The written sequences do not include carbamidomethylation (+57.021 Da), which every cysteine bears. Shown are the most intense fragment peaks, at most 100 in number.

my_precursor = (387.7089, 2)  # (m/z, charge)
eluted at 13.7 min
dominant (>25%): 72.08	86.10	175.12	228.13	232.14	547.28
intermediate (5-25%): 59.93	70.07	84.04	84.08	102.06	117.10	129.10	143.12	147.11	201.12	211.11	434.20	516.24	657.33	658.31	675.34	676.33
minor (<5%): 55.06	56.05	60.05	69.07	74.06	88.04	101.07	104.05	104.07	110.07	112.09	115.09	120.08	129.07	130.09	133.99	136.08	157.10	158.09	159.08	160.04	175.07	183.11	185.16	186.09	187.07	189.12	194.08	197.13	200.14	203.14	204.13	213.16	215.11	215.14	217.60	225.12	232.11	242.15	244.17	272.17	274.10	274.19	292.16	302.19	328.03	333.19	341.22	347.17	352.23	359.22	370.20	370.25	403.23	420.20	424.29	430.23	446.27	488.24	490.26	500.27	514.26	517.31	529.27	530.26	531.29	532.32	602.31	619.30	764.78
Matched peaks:
60.05 → immonium S
72.08 → immonium V
84.04 → immonium Q-NH3
86.10 → immonium L/I
88.04 → immonium D
101.07 → immonium Q
112.09 → immonium R-NH3
158.09 → y1-NH3+
175.12 → y1+
183.11 → internal LS-H2O
200.14 → a2+
201.12 → internal LS
211.11 → b2-NH3+
215.11 → y2-NH3+
217.60 → y4++
228.13 → b2+
232.14 → y2+
242.15 → internal QL
341.22 → b3+
347.17 → y3+
434.20 → y4+
529.27 → y5-H2O+
530.26 → y5-NH3+
547.28 → y5+
657.33 → y6-H2O+
658.31 → y6-NH3+
675.34 → y6+
Interpretation: VQLSDGR
Assignment confidence: 99%
Alternative assignments: nothing close
Modified residues: none
Elemental formula: C31H55N11O12
Theoretical neutral mass: 773.4032 Da
Mass error: +0.1 ppm
Intensity explained: 66%
Bond coverage: 6 of 6
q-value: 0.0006
Order not shown by the fragments: none

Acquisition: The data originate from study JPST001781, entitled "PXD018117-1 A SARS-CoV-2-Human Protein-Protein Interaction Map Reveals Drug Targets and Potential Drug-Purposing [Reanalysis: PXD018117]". Enzymatic digestion was performed using trypsin. MS instrument: Q Exactive Plus.